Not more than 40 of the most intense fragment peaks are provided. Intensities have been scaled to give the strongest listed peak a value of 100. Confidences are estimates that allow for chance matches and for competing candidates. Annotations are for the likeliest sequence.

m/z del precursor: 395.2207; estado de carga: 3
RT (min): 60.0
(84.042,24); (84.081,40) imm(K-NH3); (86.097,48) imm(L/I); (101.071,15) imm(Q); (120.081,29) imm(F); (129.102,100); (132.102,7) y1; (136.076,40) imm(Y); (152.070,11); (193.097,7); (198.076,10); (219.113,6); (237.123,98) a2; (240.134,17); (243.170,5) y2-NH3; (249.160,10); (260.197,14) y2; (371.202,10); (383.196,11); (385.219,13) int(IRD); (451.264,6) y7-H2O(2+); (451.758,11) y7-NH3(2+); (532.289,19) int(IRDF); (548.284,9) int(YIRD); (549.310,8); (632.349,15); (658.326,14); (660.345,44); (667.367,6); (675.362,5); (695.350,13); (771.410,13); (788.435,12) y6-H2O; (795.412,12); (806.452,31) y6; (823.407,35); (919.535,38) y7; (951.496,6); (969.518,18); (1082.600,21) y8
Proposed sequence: TYIRDFQKI
Match confidence: almost certain, 99%
PTMs: none
Chemical formula: C55H86N14O15
Calculated monoisotopic mass: 1182.6397 Da
Error: +0.5 ppm
Cleavages seen: 5 of 8
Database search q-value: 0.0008
Organism: Homo sapiens
Observed mass: 1182.640 Da
Order not shown by the fragments: R4-Q7

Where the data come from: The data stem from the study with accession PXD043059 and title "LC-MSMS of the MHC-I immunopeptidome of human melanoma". Sample: Homo sapiens. Recorded for this sample: extract: MHC class I immunoprecipitated peptides. Enzyme: none (no digestion step). The mass spectrometer was orbitrap.